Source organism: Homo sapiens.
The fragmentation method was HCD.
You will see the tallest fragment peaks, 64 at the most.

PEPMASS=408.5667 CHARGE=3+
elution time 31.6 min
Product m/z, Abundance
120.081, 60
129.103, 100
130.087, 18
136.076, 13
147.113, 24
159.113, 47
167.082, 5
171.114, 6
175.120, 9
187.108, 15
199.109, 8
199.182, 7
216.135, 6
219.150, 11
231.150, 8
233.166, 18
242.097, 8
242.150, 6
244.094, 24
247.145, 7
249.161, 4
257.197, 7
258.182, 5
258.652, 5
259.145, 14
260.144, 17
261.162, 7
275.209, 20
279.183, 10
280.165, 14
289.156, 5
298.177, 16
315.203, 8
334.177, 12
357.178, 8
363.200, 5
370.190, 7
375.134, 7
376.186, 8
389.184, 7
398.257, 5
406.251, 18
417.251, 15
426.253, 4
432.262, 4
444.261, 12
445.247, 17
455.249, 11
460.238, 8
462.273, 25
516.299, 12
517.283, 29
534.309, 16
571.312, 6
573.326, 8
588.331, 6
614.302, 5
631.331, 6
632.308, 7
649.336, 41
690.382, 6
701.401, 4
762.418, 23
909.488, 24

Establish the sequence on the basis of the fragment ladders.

The neutral mass calculated from the precursor m/z 408.5667 and charge 3+ is 1222.678 Da.

y ladder (C-terminus first), start = water + proton (19.018):
y1 147.113: +128.095 = K
y2 275.209: +128.096 = K
y3 406.251: +131.042 = M
y4 534.309: +128.058 = Q
y5 649.336: +115.027 = D
y6 762.418: +113.082 = L/I
y7 909.488: +147.070 = F
Gap between the last y ion and the whole peptide (MH+): 314.20 = an unassigned stretch

b ladder (N-terminus first), start = proton (1.007):
b2 216.135: +215.128 = a gap that may be K + S (this step gives no order)
b3 315.203: +99.068 = V
b4 462.273: +147.070 = F
b6 690.382: +228.109 = a gap that may be D + L/I, or E + V, or M + P (this step gives no order)

Result: [215.128]VFLDQMKK, incomplete where a mass is shown. Any L could be I.

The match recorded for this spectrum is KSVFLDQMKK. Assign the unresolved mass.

KS weighs 215.127, for the gap of 215.128.
Whole peptide: calculated 1222.674 Da, measured 1222.678.

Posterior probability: 99%
Annotated peaks: 120.081 [imm F], 129.103 [y1-H2O], 130.087 [y1-NH3], 147.113 [y1], 159.113 [SV-CO internal], 187.108 [SV internal], 199.109 [b2-NH3], 216.135 [b2], 219.150 [VF-CO internal], 233.166 [FL-CO internal], 244.094 [DQ internal], 247.145 [VF internal], 257.197 [y2-H2O], 258.182 [y2-NH3], 259.145 [y4-NH3++], 260.144 [MK internal], 261.162 [FL internal], 275.209 [y2], 298.177 [b3-NH3], 315.203 [b3], 334.177 [SVF internal], 357.178 [LDQ internal], 375.134 [DQM internal], 376.186 [FLD internal], 406.251 [y3], 444.261 [b4-H2O], 445.247 [b4-NH3], 455.249 [y7++], 462.273 [b4], 516.299 [y4-H2O], 517.283 [y4-NH3], 534.309 [y4], 631.331 [y5-H2O], 632.308 [y5-NH3], 649.336 [y5], 690.382 [b6], 762.418 [y6], 909.488 [y7]